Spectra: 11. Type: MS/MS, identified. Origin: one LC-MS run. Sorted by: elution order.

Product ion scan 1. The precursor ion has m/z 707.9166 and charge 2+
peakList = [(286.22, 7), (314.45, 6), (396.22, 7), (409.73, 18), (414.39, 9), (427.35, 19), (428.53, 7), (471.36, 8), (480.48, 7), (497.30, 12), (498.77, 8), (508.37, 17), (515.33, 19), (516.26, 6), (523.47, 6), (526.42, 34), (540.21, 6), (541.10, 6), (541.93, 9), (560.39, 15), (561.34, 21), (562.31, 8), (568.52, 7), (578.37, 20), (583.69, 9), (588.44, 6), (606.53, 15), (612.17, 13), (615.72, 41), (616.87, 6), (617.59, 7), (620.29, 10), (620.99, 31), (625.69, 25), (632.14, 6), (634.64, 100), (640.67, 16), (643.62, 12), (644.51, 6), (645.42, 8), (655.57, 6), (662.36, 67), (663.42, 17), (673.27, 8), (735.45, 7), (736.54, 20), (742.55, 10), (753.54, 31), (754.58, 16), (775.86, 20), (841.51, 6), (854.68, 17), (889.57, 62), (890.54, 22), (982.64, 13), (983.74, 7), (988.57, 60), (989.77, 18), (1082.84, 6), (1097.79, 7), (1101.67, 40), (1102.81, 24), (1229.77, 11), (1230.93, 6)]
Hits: {"GKKLVNITKDGLE": "99%"}
Mods: none
Calculated mass: 1413.8191 Da
Error: -0.3 ppm
Peak annotations: b12^2 634.64, y6 662.36, y8 889.57, y9 988.57, y11^2 615.72, y10 1101.67, b5 526.42, b7 753.54, y10 iso1 1102.81, y8 iso1 890.54, y5 561.34, b7-NH3 736.54, b4 427.35, y9 iso1 989.77, b8 854.68, y6 iso1 663.42, b5-H2O 508.37, b7 iso1 754.58, y11-H2O^2 606.53, b9 982.64, y11 1229.77, y5 iso1 562.31, y6-NH3 645.42, b10 1097.79, b4 iso1 428.53, b7-H2O 735.45, b9 iso1 983.74, a3 286.22, y11 iso1 1230.93, b3 314.45

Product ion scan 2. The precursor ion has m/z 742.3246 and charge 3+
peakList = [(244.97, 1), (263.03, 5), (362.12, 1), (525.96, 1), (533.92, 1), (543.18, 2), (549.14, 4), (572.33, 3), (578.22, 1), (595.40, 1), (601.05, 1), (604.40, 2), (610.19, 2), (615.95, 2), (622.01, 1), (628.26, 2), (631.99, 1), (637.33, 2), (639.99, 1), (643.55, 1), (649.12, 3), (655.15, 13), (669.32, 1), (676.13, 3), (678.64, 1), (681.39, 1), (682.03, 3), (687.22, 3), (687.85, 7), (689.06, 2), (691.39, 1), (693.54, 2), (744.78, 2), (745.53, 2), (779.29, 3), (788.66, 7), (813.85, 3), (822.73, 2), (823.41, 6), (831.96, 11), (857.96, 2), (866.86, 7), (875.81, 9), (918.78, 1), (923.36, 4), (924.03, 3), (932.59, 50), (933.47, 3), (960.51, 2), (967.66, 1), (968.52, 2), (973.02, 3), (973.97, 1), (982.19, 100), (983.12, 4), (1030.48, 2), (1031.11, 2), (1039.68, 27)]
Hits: {"VTRISNSSDHFEDSSSNVDE": "99%"}
Mods: none
Calculated mass: 2223.9516 Da
Error: +0.2 ppm
Peak annotations: b18^2 982.19, b17^2 932.59, b19^2 1039.68, b18^3 655.15, b15^2 831.96, b16^2 875.81, b14^2 788.66, y2 263.03, b17-H2O^2 923.36, b18-H2O^2 973.02

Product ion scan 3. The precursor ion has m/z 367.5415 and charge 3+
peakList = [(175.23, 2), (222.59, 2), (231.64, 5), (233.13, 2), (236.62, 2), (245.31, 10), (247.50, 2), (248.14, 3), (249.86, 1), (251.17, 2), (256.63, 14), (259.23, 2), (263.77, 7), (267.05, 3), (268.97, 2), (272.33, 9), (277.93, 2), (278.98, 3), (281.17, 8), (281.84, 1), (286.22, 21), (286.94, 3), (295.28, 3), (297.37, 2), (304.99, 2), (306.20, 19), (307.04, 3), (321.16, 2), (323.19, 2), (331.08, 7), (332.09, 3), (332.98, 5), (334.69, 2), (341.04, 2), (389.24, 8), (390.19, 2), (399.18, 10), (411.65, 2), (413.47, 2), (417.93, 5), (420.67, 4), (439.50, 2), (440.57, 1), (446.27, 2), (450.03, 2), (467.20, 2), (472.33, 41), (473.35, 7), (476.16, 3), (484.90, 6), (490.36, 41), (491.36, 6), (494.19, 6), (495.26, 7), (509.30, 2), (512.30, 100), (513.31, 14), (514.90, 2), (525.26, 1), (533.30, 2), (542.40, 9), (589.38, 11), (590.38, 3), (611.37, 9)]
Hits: {"KFLTVLHEN": "99%"}
Mods: none
Calculated mass: 1099.6026 Da
Error: +0.1 ppm
Peak annotations: y4 512.30, b4 490.36, b4-H2O 472.33, b5-H2O^2 286.22, y5^2 306.20, y4 iso1 513.31, y4^2 256.63, b5 589.38, y3 399.18, y5 611.37, b3 389.24, b4 iso1 491.36, b5 iso1 590.38, b3 iso1 390.19

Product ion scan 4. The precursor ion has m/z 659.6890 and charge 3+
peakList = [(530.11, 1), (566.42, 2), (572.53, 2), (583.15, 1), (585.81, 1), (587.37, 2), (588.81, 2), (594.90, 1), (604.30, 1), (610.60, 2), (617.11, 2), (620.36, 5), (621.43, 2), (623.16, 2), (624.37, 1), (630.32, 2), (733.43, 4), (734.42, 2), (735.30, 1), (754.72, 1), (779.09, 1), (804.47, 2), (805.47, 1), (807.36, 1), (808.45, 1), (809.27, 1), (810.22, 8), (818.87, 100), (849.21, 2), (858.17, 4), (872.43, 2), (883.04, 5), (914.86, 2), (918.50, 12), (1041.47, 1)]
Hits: {"AAAKPSRTLYNAISRAASE": "90%"}
Mods: none
Calculated mass: 1976.0439 Da
Error: +0.6 ppm
Peak annotations: y15^2 818.87, y9 918.50, y15-NH3^2 810.22, y6 620.36, y7 733.43, y6 iso1 621.43, y8 804.47, y7 iso1 734.42, y8 iso1 805.47

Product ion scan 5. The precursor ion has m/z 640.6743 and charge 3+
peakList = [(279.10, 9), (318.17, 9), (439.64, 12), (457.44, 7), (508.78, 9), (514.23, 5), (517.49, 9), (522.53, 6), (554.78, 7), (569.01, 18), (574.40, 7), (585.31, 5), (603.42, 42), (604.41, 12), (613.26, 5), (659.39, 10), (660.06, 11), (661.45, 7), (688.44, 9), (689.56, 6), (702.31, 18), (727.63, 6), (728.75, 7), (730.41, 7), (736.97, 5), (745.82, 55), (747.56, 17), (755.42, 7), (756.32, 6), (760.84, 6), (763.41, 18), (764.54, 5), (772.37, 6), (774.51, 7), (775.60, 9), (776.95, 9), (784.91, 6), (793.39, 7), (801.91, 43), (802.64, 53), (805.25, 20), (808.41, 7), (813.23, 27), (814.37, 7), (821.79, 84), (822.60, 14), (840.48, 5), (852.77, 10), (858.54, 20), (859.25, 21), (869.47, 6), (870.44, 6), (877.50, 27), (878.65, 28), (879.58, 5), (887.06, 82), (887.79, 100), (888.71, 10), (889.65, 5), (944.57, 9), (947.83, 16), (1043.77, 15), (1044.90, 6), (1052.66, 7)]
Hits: {"GFILNKTIGVNC[Carbamidomethyl]PKVME": "99%"}
Mods: carbamidomethylation on C12
Calculated mass: 1919.0009 Da
Error: +0.1 ppm
Peak annotations: b15^2 821.79, b16^2 887.06, y13^2 745.82, y14^2 801.91, y5 603.42, y7 877.50, y15^2 858.54, y6 763.41, b10 1043.77, y5 iso1 604.41, b12^2 659.39, b3 318.17, b9 944.57, y9^2 517.49, y12^2 688.44, y2 279.10, b7 774.51, b10 iso1 1044.90, b10^2 522.53, y5-H2O 585.31, y6 iso1 764.54

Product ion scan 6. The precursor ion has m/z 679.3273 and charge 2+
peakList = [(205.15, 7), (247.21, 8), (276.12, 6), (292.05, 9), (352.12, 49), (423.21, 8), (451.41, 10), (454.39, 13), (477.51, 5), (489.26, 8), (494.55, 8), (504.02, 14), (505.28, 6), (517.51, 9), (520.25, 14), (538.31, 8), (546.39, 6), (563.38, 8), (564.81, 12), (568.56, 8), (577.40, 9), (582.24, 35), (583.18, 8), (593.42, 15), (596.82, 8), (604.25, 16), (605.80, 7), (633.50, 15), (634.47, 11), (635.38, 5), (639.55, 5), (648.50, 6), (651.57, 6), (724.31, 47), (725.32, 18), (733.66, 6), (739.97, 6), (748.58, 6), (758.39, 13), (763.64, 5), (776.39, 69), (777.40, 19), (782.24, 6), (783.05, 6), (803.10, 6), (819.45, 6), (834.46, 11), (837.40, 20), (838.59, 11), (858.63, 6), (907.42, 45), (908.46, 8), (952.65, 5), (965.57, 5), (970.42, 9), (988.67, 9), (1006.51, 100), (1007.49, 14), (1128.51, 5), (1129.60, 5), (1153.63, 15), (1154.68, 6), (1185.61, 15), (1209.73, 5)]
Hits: {"TASKTGMVMVFGE": "99%"}
Mods: none
Calculated mass: 1356.6418 Da
Error: -1.3 ppm
Peak annotations: b10 1006.51, b8 776.39, y3 352.12, b9 907.42, y5 582.24, b8 iso1 777.40, b11 1153.63, y11^2 593.42, y11 1185.61, b10^2 504.02, b10 iso1 1007.49, b8-H2O 758.39, b9^2 454.39, y4 451.41, y9 970.42, b11^2 577.40, b9 iso1 908.46, b5 489.26, y5 iso1 583.18, y2 205.15, b6 546.39, b11 iso1 1154.68

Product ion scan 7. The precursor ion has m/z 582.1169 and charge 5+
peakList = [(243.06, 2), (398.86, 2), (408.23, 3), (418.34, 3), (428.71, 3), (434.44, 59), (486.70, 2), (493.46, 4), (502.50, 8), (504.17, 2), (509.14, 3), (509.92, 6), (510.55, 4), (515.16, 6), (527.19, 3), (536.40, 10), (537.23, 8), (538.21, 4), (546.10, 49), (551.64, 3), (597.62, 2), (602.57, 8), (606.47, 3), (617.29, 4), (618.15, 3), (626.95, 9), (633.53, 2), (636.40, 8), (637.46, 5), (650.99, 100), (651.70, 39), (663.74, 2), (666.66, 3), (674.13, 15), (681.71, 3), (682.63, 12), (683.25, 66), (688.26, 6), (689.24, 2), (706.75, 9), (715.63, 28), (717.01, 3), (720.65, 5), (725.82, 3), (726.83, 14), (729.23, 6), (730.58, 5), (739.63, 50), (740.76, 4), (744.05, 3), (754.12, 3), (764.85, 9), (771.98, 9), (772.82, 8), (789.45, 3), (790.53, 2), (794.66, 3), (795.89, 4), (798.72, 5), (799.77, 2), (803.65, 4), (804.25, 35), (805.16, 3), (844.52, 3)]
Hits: {"VMRAYKSVNDSIIEPISFIVPRRSE": "90%"}
Mods: none
Calculated mass: 2905.5484 Da
Error: -0.1 ppm
Peak annotations: y11^2 650.99, b12^2 683.25, b13^2 739.63, y9^2 546.10, b14^2 804.25, y12^2 715.63, b12-H2O^2 674.13, b14^3 536.40, y12-H2O^2 or y12-NH3^2 706.75, y13^2 771.98

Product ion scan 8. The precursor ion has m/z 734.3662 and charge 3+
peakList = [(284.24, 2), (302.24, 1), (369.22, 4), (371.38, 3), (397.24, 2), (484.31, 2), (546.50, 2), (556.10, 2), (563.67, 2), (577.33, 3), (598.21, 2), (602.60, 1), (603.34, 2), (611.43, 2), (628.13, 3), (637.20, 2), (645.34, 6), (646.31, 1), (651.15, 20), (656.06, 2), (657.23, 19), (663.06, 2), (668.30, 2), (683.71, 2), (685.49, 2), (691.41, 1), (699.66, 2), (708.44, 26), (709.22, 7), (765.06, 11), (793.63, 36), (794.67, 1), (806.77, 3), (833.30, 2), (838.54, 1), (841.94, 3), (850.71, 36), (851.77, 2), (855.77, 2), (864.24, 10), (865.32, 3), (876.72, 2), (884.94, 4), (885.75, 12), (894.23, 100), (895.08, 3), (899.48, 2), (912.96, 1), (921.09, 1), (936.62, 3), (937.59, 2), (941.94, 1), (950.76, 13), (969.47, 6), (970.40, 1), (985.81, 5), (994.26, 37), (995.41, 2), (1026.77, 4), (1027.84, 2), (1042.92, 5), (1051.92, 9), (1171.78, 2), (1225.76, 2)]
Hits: {"VDSLSNGIDFSSSITRARFE": "99%"}
Mods: none
Calculated mass: 2200.0760 Da
Error: +0.3 ppm
Peak annotations: y16^2 894.23, y18^2 994.26, y15^2 850.71, y14^2 793.63, y12^2 708.44, y11^2 651.15, y18-H2O^3 657.23, y17^2 950.76, y16-NH3^2 885.75, y13^2 765.06, y19^2 1051.92, a7 645.34, y16-H2O^2 884.94, y10^2 577.33, b6-H2O 598.21, b4-H2O 397.24

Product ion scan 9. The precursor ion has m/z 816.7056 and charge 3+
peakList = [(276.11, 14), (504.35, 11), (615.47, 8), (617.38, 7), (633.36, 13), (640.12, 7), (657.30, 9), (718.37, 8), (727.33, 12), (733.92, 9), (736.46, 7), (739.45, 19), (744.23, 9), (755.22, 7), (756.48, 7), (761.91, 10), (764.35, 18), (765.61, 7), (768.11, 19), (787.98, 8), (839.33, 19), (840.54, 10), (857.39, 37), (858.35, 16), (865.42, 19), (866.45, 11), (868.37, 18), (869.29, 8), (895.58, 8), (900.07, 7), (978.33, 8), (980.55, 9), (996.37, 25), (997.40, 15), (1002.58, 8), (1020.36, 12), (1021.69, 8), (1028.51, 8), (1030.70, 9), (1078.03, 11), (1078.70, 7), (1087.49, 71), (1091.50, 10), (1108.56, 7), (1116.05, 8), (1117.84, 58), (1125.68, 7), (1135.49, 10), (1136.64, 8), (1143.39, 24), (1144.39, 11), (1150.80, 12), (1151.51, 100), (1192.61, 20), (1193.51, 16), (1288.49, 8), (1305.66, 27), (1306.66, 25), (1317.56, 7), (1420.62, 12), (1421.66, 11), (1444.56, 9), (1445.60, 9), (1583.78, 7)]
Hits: {"LTPTEDSIYDGIDYTMEDLKE": "99%"}
Mods: none
Calculated mass: 2447.0938 Da
Error: +0.5 ppm
Peak annotations: b20^2 1151.51, y19^2 1117.84, b8 857.39, b12 1305.66, b12 iso1 1306.66, y9 1143.39, b11 1192.61, y7 865.42, b8-H2O 839.33, y6 764.35, b8 iso1 858.35, b11 iso1 1193.51, y2 276.11, y5 633.36, b9 1020.36, b13 1420.62, y9 iso1 1144.39, b13 iso1 1421.66, y7 iso1 866.45, b19-H2O^2 1078.03, y4 504.35, b10 1135.49, b7 744.23, b6 or y11^2 657.30, b18^2 1030.70, y8 1028.51, b10 iso1 1136.64, b9-H2O 1002.58, b14 1583.78, y19-H2O^2 1108.56

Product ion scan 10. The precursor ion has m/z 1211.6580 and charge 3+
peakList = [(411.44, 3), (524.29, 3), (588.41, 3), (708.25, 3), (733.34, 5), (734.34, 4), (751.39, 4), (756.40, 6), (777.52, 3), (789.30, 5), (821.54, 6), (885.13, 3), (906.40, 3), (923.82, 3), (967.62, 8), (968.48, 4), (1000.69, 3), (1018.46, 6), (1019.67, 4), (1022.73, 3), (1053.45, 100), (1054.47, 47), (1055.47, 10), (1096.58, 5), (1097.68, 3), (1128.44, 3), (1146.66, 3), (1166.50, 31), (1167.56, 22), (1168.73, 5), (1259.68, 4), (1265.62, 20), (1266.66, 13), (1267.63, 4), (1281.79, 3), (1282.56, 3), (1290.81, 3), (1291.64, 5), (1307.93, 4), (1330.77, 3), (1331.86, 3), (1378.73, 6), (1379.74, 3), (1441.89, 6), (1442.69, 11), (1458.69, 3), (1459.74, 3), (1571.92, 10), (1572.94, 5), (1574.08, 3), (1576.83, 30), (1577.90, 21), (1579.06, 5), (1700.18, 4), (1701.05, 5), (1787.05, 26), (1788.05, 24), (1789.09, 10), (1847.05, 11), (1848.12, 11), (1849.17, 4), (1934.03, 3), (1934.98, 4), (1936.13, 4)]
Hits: {"YKTVSATPAVQLAQIQFPLPTLVIPAESTTYRE": "99%"}
Mods: none
Calculated mass: 3631.9501 Da
Error: +0.6 ppm
Peak annotations: y9 1053.45, y9 iso1 1054.47, y10 1166.50, y14 1576.83, y16 1787.05, y16 iso1 1788.05, y10 iso1 1167.56, y14 iso1 1577.90, y11 1265.62, y11 iso1 1266.66, b17 1847.05, b17 iso1 1848.12, b15 1571.92, y17^2 967.62, y12 1378.73, y6 756.40, b10 1018.46, b15 iso1 1572.94, b7-H2O 733.34, b7 751.39, b12 1259.68, b14 1458.69, y12 iso1 1379.74, b14 iso1 1459.74, b24-H2O^2 1281.79, b11 1146.66, y16-H2O^2 885.13, b13 iso1 1331.86, y17 1934.03, b24^2 1290.81, b13 1330.77

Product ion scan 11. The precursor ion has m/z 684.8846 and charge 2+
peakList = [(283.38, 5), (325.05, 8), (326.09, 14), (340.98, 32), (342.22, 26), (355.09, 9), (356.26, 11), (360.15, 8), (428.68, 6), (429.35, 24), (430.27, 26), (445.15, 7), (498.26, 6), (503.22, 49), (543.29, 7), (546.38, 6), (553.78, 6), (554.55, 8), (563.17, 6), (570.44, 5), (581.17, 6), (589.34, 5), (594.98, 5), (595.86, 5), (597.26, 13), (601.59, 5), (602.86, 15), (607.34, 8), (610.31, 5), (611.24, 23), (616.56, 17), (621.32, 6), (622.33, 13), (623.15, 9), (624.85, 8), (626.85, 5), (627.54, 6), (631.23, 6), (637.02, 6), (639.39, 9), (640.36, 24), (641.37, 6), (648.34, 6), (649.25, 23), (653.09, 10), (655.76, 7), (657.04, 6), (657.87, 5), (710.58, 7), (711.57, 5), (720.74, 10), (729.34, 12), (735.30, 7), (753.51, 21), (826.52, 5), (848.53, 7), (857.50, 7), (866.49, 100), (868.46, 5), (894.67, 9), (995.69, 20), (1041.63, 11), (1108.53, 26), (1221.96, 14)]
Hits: {"VDLPSQLIELLE": "99%"}
Mods: none
Calculated mass: 1367.7548 Da
Error: -0.1 ppm
Peak annotations: b8 866.49, y4 503.22, b10 1108.53, b6 640.36, b7 753.51, b9 995.69, y5 616.56, b11 1221.96, b6-H2O 622.33, y6 729.34, y3-H2O 356.26, y9 1041.63, b7-H2O 735.30, y7 857.50, b8-H2O 848.53, b6 iso1 641.37

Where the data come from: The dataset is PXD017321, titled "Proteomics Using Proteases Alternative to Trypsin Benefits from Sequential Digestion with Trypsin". Taxon: Schizosaccharomyces pombe OY26. Sample conditions: strain: oy26; material: whole cell lysate; extract: in-gel digest with GluC. The peptides result from digestion with Glu-C. Instrument: LTQ Orbitrap Elite; fragmentation: CID. Low-resolution MS/MS; allow 0.5 m/z on fragment masses.